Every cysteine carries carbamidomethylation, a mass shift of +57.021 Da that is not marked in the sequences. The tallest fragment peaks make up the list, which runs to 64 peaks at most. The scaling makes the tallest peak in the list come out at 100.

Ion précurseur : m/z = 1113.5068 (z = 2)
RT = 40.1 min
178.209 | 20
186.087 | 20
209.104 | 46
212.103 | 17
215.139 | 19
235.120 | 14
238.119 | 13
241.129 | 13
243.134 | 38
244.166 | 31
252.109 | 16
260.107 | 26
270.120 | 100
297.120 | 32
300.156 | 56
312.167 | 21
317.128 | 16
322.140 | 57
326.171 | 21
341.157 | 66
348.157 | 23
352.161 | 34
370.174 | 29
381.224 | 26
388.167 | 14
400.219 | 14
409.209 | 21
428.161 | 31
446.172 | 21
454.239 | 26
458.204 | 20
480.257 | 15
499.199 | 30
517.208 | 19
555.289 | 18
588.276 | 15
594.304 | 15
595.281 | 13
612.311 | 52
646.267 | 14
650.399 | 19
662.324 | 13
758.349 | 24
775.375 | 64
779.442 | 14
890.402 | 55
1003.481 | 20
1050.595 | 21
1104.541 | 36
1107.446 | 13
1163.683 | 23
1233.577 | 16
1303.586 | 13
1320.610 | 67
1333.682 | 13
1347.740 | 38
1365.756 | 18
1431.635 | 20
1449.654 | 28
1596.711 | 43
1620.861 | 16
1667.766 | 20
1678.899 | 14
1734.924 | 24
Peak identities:
y2	270.120
y12	1320.610
y3	341.157
y7	775.375
int. YGT	322.140
b3	300.156
y8	890.402
y6	612.311
int. AH	209.104
y14	1596.711
b2	243.134
y10	1104.541
y13	1449.654
int. AGM	260.107
y4	454.239
y7-NH3	758.349
int. AFE	348.157
y15	1667.766
y13-H2O	1431.635
int. GAG	186.087
y9	1003.481
a2	215.139
y5	555.289
y11	1233.577
y2-H2O	252.109
int. GAGM	317.128
y6-H2O	594.304
y12-NH3	1303.586
y6-NH3	595.281
ID: IEGAGMAFESETIDYGTIAHN (confident, 99%)
Elemental formula: C96H144N24O35S | Calculated monoisotopic mass: 2224.9947 Da | Mass error: +2.0 ppm | Intensity explained: 59% | From protein: DUF1573 domain-containing protein (Fjoh_1722, A5FJ62) | Protein positions: 36-56 | Species: Flavobacterium johnsoniae | Termini: one end was not made by the enzyme | Residues the ladder does not order: I1-E2, A4-M6, H20-N21

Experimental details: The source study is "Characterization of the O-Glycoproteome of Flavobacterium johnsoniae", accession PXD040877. The sample derives from Flavobacterium johnsoniae UW101. The sample: strain: UW101; extract: SDS-PAGE gel bands, trypsin digest. Protease: trypsin. The instrument in this experiment was Orbitrap Fusion Lumos.